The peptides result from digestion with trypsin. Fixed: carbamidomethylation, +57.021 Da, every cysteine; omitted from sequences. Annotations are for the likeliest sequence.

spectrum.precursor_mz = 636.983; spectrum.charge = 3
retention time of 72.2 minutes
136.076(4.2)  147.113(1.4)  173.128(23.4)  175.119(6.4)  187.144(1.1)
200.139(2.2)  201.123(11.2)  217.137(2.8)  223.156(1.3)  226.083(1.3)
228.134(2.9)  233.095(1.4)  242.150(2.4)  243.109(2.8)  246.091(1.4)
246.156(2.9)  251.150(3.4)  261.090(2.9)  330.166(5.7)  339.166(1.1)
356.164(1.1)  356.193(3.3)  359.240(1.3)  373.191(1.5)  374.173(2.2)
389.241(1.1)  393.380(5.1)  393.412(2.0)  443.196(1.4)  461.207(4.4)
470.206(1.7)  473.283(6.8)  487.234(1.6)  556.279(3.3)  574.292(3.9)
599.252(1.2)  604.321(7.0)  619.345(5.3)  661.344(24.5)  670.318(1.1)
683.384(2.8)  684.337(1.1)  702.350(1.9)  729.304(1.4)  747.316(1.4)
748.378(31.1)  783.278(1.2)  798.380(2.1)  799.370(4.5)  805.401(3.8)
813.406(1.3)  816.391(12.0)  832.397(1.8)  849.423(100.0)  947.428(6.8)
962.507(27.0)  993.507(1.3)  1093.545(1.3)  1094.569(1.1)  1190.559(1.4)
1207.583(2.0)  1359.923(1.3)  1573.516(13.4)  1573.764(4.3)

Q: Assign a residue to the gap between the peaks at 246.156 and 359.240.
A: Observed 113.084, residue mass 113.084, matched to leucine or isoleucine (L/I).

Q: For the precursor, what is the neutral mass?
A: It is 1907.927 Da, since (m/z − 1.00728) × 3 gives that value.

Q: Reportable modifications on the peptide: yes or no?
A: No, there is none to report.

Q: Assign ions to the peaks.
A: 175.119 y1 | 246.156 y2 | 359.240 y3 | 473.283 y4 | 604.321 y5 | 661.344 y6 | 748.378 y7 | 849.423 y8 | 962.507 y9 | 1093.545 y10 | 1207.583 y11 | 201.123 b2 | 330.166 b3 | 461.207 b4 | 574.292 b5 | 702.350 b6 | 816.391 b7 | 947.428 b8 | 832.397 y8-NH3 | 1190.559 y11-NH3 | 443.196 b4-H2O | 556.279 b5-H2O | 684.337 b6-H2O | 798.380 b7-H2O | 799.370 b7-NH3 | 173.128 a2 | 200.139 NI-CO internal | 228.134 NI internal | 233.095 EM-CO internal | 242.150 LQ internal | 243.109 QN internal | 246.091 NM internal | 261.090 EM internal | 356.164 EML-H2O internal | 356.193 LQN internal | 373.191 MLQ internal | 374.173 EML internal | 487.234 MLQN internal

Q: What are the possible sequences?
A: TVEMLQNMITSGMNIAR [secure]

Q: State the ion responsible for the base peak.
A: At m/z 849.423: y8, corresponding to the last 8 residues (TSGMNIAR), charge 1+.

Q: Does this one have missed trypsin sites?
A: No missed cleavages.

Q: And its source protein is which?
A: Pyruvate kinase (A0A3Q0KH21), residues 72 to 88.